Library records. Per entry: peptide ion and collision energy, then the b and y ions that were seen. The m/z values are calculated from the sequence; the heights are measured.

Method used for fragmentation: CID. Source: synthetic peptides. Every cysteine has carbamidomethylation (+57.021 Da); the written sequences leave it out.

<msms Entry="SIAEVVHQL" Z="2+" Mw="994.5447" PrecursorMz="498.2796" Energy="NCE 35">
<mz>201.123 260.160 272.160 298.182 362.703 397.219 398.222 401.203 432.732 595.356 599.340 724.399 736.399 795.436 864.457 908.520</mz>
<intensity>3357 1124 890 53 30 3842 1835 1273 722 2063 1899 1966 496 9999 453 7</intensity>
<annotation>"b2" "y2" "b3" "y5(2+)" "y6(2+)" "y3" "y7(2+)" "b4" "b8(2+)" "y5" "b6" "y6" "b7" "y7" "b8" "y8"</annotation>
</msms>

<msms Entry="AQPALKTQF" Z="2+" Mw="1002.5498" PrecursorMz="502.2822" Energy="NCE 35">
<mz>166.086 200.103 262.147 294.145 297.156 305.190 354.208 355.713 368.193 395.193 402.734 419.743 481.277 523.287 609.372 636.372 707.409 710.420 804.461 838.478 932.520</mz>
<intensity>716 3305 12 283 67 65 195 164 137 110 8207 1014 520 321 110 224 198 327 9999 257 2</intensity>
<annotation>"y1" "b2" "y4(2+)" "y2" "b3" "b6(2+)" "y6(2+)" "b7(2+)" "b4" "y3" "y7(2+)" "b8(2+)" "b5" "y4" "b6" "y5" "y6" "b7" "y7" "b8" "y8"</annotation>
</msms>

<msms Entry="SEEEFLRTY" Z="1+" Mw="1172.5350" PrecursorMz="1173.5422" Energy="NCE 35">
<mz>346.124 439.230 475.167 552.314 622.235 699.382 735.320 828.425 891.421 957.468 992.468 1086.510</mz>
<intensity>116 488 433 373 585 4792 461 5473 4465 9999 1391 322</intensity>
<annotation>"b3" "y3" "b4" "y4" "b5" "y5" "b6" "y6" "b7" "y7" "b8" "y8"</annotation>
</msms>

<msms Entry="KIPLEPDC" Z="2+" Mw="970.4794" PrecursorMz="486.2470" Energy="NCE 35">
<mz>179.048 242.186 291.186 294.075 339.239 391.128 397.226 452.323 520.171 581.366 633.255 678.419 730.308 793.445 843.392</mz>
<intensity>600 2961 3 308 118 9218 31 1699 1428 8686 273 98 9999 1224 23</intensity>
<annotation>"y1" "b2" "b5(2+)" "y2" "b3" "y3" "b7(2+)" "b4" "y4" "b5" "y5" "b6" "y6" "b7" "y7"</annotation>
</msms>

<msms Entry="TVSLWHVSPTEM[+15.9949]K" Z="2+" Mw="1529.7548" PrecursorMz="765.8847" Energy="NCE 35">
<mz>288.155 294.148 401.239 404.199 412.227 423.191 472.729 504.269 524.238 565.769 587.319 619.314 621.291 622.311 665.827 692.832 708.323 715.361 724.378 807.392 823.446 910.478 944.451 1007.531 1108.579 1130.530 1237.621 1243.614 1330.646</mz>
<intensity>304 1118 961 112 325 982 1304 177 367 2184 1921 888 4404 1976 6264 1164 9999 1178 6235 4170 6874 4416 8114 437 1261 4694 3816 268 1442</intensity>
<annotation>"b3" "y2" "b4" "y7(2+)" "b7(2+)" "y3" "y8(2+)" "b9(2+)" "y4" "y9(2+)" "b5" "b11(2+)" "y5" "y10(2+)" "y11(2+)" "b12(2+)" "y6" "y12(2+)" "b6" "y7" "b7" "b8" "y8" "b9" "b10" "y9" "b11" "y10" "y11"</annotation>
</msms>

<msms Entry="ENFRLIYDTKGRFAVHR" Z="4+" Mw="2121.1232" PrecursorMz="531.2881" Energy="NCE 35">
<mz>175.119 206.127 210.455 241.645 244.093 262.489 274.135 281.496 312.178 315.180 324.195 330.677 357.877 387.219 393.230 396.220 411.246 421.741 427.559 446.566 450.574 482.283 488.269 498.600 536.312 547.262 571.302 576.788 577.997 593.826 604.325 629.352 640.835 660.346 665.034 669.346 675.357 731.899 747.397 773.430 785.453 788.441 842.474 856.449 866.492 905.984 936.494 970.569 974.513 1051.521 1071.617 1152.568 1186.644</mz>
<intensity>534 25 7 7 60 109 16 16 177 29 174 60 9999 120 72 558 136 2729 35 87 2253 150 307 126 2250 178 50 84 554 2907 148 283 633 534 864 330 6000 234 66 644 4 123 13 7 7 116 99 4 3 1146 2 44 2</intensity>
<annotation>"y1" "y3(2+)" "y5(3+)" "y4(2+)" "b2" "y6(3+)" "b4(2+)" "y7(3+)" "y2" "y5(2+)" "y8(3+)" "b5(2+)" "y9(3+)" "b6(2+)" "y6(2+)" "y10(3+)" "y3" "y7(2+)" "b10(3+)" "b11(3+)" "y11(3+)" "y4" "y12(3+)" "b12(3+)" "y9(2+)" "b4" "b14(3+)" "b9(2+)" "y14(3+)" "y10(2+)" "b15(3+)" "y5" "b10(2+)" "b5" "y16(3+)" "b11(2+)" "y11(2+)" "y12(2+)" "b12(2+)" "b6" "y6" "y13(2+)" "y7" "b14(2+)" "y14(2+)" "b15(2+)" "b7" "y8" "b16(2+)" "b8" "y9" "b9" "y10"</annotation>
</msms>

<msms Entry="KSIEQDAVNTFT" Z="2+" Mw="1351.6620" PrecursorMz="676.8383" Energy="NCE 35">
<mz>216.134 267.134 329.218 351.177 368.182 436.230 458.261 482.225 493.251 543.775 581.293 586.320 617.309 652.330 701.346 767.357 772.384 871.452 895.416 985.495 1024.458 1086.543 1137.542 1224.574 1233.611</mz>
<intensity>270 852 424 145 218 115 646 950 484 2064 1477 1071 9999 1626 656 657 792 2588 721 918 303 2040 205 410 312</intensity>
<annotation>"b2" "y2" "b3" "b6(2+)" "y3" "b8(2+)" "b4" "y4" "b9(2+)" "b10(2+)" "y5" "b5" "b11(2+)" "y6" "b6" "y7" "b7" "b8" "y8" "b9" "y9" "b10" "y10" "y11" "b11"</annotation>
</msms>

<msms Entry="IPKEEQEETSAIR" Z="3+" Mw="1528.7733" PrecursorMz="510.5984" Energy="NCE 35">
<mz>144.605 170.123 175.119 180.124 211.144 223.640 234.644 288.203 299.166 339.239 359.240 363.195 403.206 427.716 446.272 467.235 468.282 531.757 542.761 547.320 586.278 596.278 597.324 621.796 660.326 676.362 678.338 708.852 725.383 805.405 854.425 933.464 983.468 1062.506 1084.516 1171.548 1191.549 1242.585</mz>
<intensity>1 3 248 3 184 49 14 520 40 166 961 353 109 343 2514 2269 121 28 528 3730 269 72 268 249 1377 1450 200 9999 515 588 392 44 233 11 28 1 50 24</intensity>
<annotation>"y2(2+)" "b3(2+)" "y1" "y3(2+)" "b2" "y4(2+)" "b4(2+)" "y2" "b5(2+)" "b3" "y3" "b6(2+)" "y7(2+)" "b7(2+)" "y4" "y8(2+)" "b4" "y9(2+)" "b9(2+)" "y5" "b10(2+)" "y10(2+)" "b5" "b11(2+)" "y11(2+)" "y6" "b12(2+)" "y12(2+)" "b6" "y7" "b7" "y8" "b8" "y9" "b9" "b10" "y10" "b11"</annotation>
</msms>

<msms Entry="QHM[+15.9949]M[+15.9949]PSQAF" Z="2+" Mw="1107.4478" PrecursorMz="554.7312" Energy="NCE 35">
<mz>166.086 237.123 266.125 329.128 365.182 372.644 413.160 436.673 452.214 472.192 490.702 549.267 560.196 657.248 696.302 744.280 843.338 872.339 943.376 980.396</mz>
<intensity>469 1236 96 5 319 148 139 1252 142 9999 111 415 48 62 122 363 151 1391 438 31</intensity>
<annotation>"y1" "y2" "b2" "b5(2+)" "y3" "b6(2+)" "b3" "b7(2+)" "y4" "b8(2+)" "y8(2+)" "y5" "b4" "b5" "y6" "b6" "y7" "b7" "b8" "y8"</annotation>
</msms>

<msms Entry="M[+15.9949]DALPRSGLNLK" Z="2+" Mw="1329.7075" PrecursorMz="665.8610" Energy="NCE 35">
<mz>260.197 263.070 316.192 334.107 350.676 374.240 394.192 394.243 422.703 442.769 447.191 487.324 499.311 534.830 536.266 544.244 544.345 592.343 592.808 631.377 700.345 787.377 787.478 844.398 884.531 957.482 997.615 1068.652 1071.525 1183.679 1184.609</mz>
<intensity>253 915 127 2007 10 238 14 14 25 724 520 129 400 9999 1105 211 211 126 402 302 174 249 249 145 4130 547 597 290 1023 103 1142</intensity>
<annotation>"y2" "b2" "y6(2+)" "b3" "b6(2+)" "y3" "b7(2+)" "y7(2+)" "b8(2+)" "y8(2+)" "b4" "y4" "y9(2+)" "y10(2+)" "b10(2+)" "b5" "y5" "y11(2+)" "b11(2+)" "y6" "b6" "b7" "y7" "b8" "y8" "b9" "y9" "y10" "b10" "y11" "b11"</annotation>
</msms>

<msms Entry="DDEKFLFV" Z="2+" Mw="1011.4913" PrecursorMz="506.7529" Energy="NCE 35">
<mz>231.061 265.155 318.137 327.205 360.104 374.679 378.239 448.213 449.239 488.199 525.307 635.267 653.402 748.351 782.445 895.420 897.472</mz>
<intensity>783 4087 33 44 688 143 422 4594 2162 1550 423 710 991 6855 1931 9999 398</intensity>
<annotation>"b2" "y2" "b5(2+)" "y5(2+)" "b3" "b6(2+)" "y3" "b7(2+)" "y7(2+)" "b4" "y4" "b5" "y5" "b6" "y6" "b7" "y7"</annotation>
</msms>

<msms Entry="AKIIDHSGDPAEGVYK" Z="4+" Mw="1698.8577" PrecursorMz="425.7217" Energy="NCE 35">
<mz>147.113 157.115 200.139 205.126 233.637 271.171 298.158 310.176 313.163 313.223 333.676 339.700 345.514 369.193 382.203 383.216 387.184 409.245 411.727 412.207 431.214 464.237 466.266 468.227 469.241 500.916 511.743 517.767 518.591 541.334 543.614 553.285 580.273 595.309 617.807 637.786 646.318 666.346 678.393 694.328 695.852 763.398 765.425 822.447 878.425 937.474</mz>
<intensity>374 95 84 57 814 20 1771 1247 128 128 168 219 1539 7021 270 286 216 1104 298 5117 307 300 5478 257 2944 572 124 9999 8407 156 149 6308 65 6733 1568 93 1009 71 46 20 154 10 14 10 5 21</intensity>
<annotation>"y1" "b3(2+)" "b2" "y3(2+)" "y4(2+)" "b5(2+)" "y5(2+)" "y2" "b9(3+)" "b3" "y6(2+)" "b6(2+)" "b10(3+)" "b11(3+)" "y7(2+)" "b7(2+)" "y11(3+)" "y3" "b8(2+)" "b12(3+)" "b13(3+)" "b14(3+)" "y4" "y9(2+)" "b9(2+)" "y14(3+)" "y10(2+)" "b10(2+)" "b15(3+)" "b5" "y15(3+)" "b11(2+)" "y11(2+)" "y5" "b12(2+)" "y12(2+)" "b13(2+)" "y6" "b6" "y13(2+)" "b14(2+)" "y7" "b7" "b8" "y8" "b9"</annotation>
</msms>

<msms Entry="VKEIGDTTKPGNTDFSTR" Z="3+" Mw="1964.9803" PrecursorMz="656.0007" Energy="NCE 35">
<mz>228.171 264.163 276.167 313.151 357.213 363.199 372.200 420.696 449.207 470.297 497.733 510.267 527.319 535.298 561.781 563.809 612.304 620.830 625.294 642.346 662.828 671.354 720.342 726.342 728.868 743.393 748.852 802.402 805.394 840.385 844.441 845.918 869.916 896.442 897.406 933.963 972.536 994.459 1069.589 1122.554 1126.610 1223.601 1240.653 1324.649 1341.701 1439.676 1496.698</mz>
<intensity>489 8 72 90 889 115 134 48 68 633 1739 1079 274 143 348 321 729 413 804 773 1003 77 835 320 319 207 5019 130 4702 244 378 219 9999 144 364 131 601 2678 54 103 29 45 3 18 8 3 6</intensity>
<annotation>"b2" "b5(2+)" "y2" "y5(2+)" "b3" "y3" "b7(2+)" "y7(2+)" "y8(2+)" "b4" "y9(2+)" "y4" "b5" "b10(2+)" "y10(2+)" "b11(2+)" "y11(2+)" "b12(2+)" "y5" "b6" "y12(2+)" "b13(2+)" "y13(2+)" "y6" "b14(2+)" "b7" "y14(2+)" "b15(2+)" "y15(2+)" "y7" "b8" "b16(2+)" "y16(2+)" "b17(2+)" "y8" "y17(2+)" "b9" "y9" "b10" "y10" "b11" "y11" "b12" "y12" "b13" "y13" "y14"</annotation>
</msms>

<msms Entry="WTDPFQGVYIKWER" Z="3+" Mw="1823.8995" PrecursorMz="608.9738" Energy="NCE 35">
<mz>175.119 288.134 304.162 309.672 366.214 403.161 447.745 490.241 497.279 525.790 589.819 618.336 647.282 663.354 668.340 711.880 731.420 761.380 769.394 775.341 819.917 825.901 894.483 931.431 993.552 1050.573 1094.494 1178.632 1207.578 1521.753</mz>
<intensity>72 893 43 153 188 445 1174 506 211 4074 945 182 378 527 80 7358 250 184 9999 325 2971 425 153 115 50 39 27 8 53 3</intensity>
<annotation>"y1" "b2" "y2" "y4(2+)" "y5(2+)" "b3" "y6(2+)" "y3" "y7(2+)" "y8(2+)" "y9(2+)" "y4" "b5" "y10(2+)" "b11(2+)" "y11(2+)" "y5" "b12(2+)" "y12(2+)" "b6" "y13(2+)" "b13(2+)" "y6" "b8" "y7" "y8" "b9" "y9" "b10" "b12"</annotation>
</msms>